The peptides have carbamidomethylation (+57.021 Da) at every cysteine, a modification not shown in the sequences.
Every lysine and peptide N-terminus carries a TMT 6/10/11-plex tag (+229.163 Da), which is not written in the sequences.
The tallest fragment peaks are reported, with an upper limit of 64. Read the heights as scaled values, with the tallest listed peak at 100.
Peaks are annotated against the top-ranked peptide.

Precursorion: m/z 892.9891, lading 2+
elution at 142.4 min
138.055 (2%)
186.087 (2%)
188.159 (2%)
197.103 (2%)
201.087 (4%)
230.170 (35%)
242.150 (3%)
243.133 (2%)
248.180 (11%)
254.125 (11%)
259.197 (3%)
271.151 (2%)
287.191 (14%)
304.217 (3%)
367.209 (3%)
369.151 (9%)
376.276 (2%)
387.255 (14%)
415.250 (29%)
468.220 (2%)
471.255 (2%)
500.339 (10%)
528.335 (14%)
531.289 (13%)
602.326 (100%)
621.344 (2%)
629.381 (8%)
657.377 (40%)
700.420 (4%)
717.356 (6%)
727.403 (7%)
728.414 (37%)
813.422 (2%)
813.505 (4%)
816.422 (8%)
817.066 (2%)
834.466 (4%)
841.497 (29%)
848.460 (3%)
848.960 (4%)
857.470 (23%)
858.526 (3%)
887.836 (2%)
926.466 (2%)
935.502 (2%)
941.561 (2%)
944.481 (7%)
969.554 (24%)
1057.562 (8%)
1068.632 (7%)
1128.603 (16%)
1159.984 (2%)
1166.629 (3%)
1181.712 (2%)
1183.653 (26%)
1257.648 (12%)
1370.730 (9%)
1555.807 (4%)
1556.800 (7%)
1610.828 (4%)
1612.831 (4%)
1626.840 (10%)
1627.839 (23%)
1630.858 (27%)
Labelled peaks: 602.33 -> y6, 717.36 -> y7, 816.42 -> y8, 944.48 -> y9, 1057.56 -> y10, 1128.60 -> y11, 1257.65 -> y12, 1370.73 -> y13, 287.19 -> b1, 415.25 -> b2, 528.34 -> b3, 657.38 -> b4, 728.41 -> b5, 841.50 -> b6, 969.55 -> b7, 1068.63 -> b8, 1183.65 -> b9, 727.40 -> b12++, 848.46 -> b14++, 201.09 -> y2-H2O, 471.26 -> y4-NH3, 926.47 -> y9-H2O, 1166.63 -> b9-NH3, 259.20 -> a1, 387.26 -> a2, 500.34 -> a3, 629.38 -> a4, 700.42 -> a5, 813.51 -> a6, 941.56 -> a7, 242.15 -> int QL, 243.13 -> int LE, 271.15 -> int GGR, 230.17 -> cleaved tag, 848.96 -> b14++ isotope
Best hit: GQLEALQVDGGRLEA (prob. 99%)
Mods: only the fixed ones; Molecular formula: C73[13C]4H130N21[15N]O26; Calculated monoisotopic mass: 1783.9631 Da; Bonds covered: 11 of 14; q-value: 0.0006; Protein: Keratin, type II cytoskeletal 7 (KRT7, P08729); Protein's organism: Homo sapiens; Neutral mass: 1783.964 Da; Stretches of unproven order: G10-R12, L13-E14

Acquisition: Material from Homo sapiens was analysed. Sample details: material: lung tissue; clinical group: never-smoker lung adenocarcinoma without EGFR or ALK alteration; extract: tryptic peptides, high-pH reversed-phase fraction, global proteome; fraction: 3. Digested with trypsin. Acquisition: HCD on Q Exactive.